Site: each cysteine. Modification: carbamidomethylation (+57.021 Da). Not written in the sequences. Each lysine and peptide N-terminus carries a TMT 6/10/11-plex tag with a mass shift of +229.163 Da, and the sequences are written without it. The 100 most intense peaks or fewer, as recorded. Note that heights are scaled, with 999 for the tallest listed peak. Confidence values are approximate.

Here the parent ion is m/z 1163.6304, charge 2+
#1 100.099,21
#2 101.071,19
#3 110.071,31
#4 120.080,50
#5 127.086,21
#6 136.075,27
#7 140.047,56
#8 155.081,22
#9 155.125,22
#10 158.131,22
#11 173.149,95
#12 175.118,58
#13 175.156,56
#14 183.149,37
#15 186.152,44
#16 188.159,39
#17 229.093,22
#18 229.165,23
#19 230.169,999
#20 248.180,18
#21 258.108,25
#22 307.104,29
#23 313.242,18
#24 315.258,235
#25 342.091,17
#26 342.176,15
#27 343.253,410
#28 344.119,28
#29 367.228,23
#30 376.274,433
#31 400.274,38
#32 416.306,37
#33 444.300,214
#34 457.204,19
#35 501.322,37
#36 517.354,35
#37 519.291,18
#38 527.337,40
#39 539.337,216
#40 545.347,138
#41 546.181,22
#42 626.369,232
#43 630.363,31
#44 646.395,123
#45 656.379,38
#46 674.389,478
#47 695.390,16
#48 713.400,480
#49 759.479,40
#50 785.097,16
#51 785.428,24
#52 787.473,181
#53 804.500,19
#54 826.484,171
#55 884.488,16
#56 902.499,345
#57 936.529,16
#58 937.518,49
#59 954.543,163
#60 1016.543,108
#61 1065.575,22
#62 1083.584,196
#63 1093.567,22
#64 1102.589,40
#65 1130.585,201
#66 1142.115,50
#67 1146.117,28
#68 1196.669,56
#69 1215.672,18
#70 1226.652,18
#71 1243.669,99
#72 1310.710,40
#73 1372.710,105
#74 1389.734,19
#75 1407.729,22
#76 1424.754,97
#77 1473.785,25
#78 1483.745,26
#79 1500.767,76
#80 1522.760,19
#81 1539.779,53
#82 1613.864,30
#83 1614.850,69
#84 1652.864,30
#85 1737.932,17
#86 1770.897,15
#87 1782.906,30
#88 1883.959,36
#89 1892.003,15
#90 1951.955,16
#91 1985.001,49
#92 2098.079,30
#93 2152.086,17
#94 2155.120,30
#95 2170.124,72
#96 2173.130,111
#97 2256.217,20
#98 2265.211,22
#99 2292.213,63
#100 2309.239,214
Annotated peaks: y1 +K (376.274), y2 +Y (539.337), y3 +S (626.369), y4 +S (713.400), y5 +I (826.484), y6 +Q (954.543), y7 +E (1083.584), y8 +I (1196.669), y9 +N (1310.710), y10 +N (1424.754), y11 +D (1539.779), y12 +I (1652.864), b1 +L (343.253), b2 +T (444.300), b3 +T (545.347), b4 +E (674.389), b5 +I (787.473), b6 +D (902.499), b7 +N (1016.543), b8 +N (1130.585), b9 +I (1243.669), b10 +E (1372.710), b11 +Q (1500.767), b12 +I (1613.864), y4-H2O (695.390), y6-H2O (936.529), y6-NH3 (937.518), y7-H2O (1065.575), y10-NH3 (1407.729), y11-NH3 (1522.760), b3-H2O (527.337), b4-H2O (656.379), b6-H2O (884.488), b9-NH3 (1226.652), b11-NH3 (1483.745), b14-NH3 (1770.897), a1 (315.258), a2 (416.306), a3 (517.354), a4 (646.395), a5 (759.479), a8 (1102.589), a9 (1215.672), int(NN) (229.093), int(EQ) (258.108), int(NNI) (342.176), int(DNN) (344.119), int(IDNN) (457.204), Imm-Q (101.071), Imm-Y (136.075), tag ion (230.169)
Putative peptide: LTTEIDNNIEQISSYK
Match confidence: 0.99
Other contenders: none
Calculated mass: 2325.2470 Da
Explained intensity: 78%
Bonds covered: 15 of 15
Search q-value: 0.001
Taxon: Homo sapiens

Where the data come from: Species: Nematostella vectensis. Conditions of this sample: material: decellularized mesoglea (extracellular matrix). The protease here was trypsin. Measured on Q Exactive.